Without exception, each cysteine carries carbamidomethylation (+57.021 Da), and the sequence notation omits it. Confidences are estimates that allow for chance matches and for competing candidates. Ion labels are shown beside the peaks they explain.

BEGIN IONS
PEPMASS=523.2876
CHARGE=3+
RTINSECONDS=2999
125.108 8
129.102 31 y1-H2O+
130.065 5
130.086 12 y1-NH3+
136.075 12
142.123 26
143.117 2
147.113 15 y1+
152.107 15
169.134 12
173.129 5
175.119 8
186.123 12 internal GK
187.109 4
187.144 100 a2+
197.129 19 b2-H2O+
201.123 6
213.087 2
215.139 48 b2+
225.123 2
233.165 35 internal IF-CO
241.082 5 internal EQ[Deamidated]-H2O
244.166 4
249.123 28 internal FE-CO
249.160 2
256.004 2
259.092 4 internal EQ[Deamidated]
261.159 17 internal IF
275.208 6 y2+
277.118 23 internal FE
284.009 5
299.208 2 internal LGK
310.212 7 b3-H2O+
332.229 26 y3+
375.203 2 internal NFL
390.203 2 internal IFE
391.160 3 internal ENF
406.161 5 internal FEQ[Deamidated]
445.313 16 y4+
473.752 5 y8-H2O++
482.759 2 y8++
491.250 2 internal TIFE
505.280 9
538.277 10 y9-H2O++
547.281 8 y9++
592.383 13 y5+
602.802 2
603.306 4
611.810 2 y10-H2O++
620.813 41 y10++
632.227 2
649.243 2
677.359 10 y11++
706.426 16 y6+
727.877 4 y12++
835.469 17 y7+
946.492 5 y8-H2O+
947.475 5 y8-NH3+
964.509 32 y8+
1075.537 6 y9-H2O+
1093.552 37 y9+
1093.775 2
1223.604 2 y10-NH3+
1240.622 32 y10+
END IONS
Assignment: LTIFEQ[Deamidated]ENFLGKK
Certainty: 99%
Calculated mass: 1566.8294 Da
Explained intensity: 83%
From protein: Beta-crystallin A4 (CRYBA4, P53673)

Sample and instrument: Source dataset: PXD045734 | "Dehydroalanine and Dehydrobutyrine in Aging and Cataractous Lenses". The sample under study is from Homo sapiens. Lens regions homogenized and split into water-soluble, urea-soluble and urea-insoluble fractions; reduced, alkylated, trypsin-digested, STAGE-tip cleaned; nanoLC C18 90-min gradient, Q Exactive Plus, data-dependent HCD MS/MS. Proteolysis was carried out with trypsin. Peptides were fragmented with HCD.